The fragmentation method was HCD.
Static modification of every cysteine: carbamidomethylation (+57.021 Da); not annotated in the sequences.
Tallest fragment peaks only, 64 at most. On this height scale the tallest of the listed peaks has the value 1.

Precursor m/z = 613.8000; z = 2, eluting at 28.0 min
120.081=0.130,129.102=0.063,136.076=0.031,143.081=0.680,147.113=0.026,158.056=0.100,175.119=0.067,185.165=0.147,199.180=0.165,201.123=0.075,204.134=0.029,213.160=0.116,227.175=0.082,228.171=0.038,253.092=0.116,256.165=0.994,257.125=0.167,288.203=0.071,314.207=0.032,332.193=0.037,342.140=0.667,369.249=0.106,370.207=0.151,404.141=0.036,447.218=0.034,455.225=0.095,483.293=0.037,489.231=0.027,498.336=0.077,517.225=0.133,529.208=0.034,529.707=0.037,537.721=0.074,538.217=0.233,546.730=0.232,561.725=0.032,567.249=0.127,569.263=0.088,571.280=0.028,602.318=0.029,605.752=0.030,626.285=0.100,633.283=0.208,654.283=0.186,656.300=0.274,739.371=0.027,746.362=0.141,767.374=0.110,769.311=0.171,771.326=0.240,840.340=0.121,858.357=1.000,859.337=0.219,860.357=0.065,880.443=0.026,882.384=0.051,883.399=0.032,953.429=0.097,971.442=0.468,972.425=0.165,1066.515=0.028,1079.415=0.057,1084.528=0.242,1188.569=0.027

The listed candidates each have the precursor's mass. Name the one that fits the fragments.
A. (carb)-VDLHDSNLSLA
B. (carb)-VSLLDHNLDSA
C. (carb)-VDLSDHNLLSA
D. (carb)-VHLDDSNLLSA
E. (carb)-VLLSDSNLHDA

(carb)-VLLSDSNLHDA (E).

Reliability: very likely
Peaks accounted for:
- y3, 342.140
- y4, 455.225
- y5, 569.263
- y6, 656.300
- y7, 771.326
- y8, 858.357
- y9, 971.442
- y10, 1084.528
- b1, 143.081
- b2, 256.165
- b3, 369.249
- y8-H2O, 840.340
- y9-H2O, 953.429
- y10-H2O, 1066.515
- a2, 228.171
- int(LL-CO), 199.180
- int(LS), 201.123
- int(LL), 227.175
- int(HD), 253.092
- int(LLS), 314.207
- int(SDSN), 404.141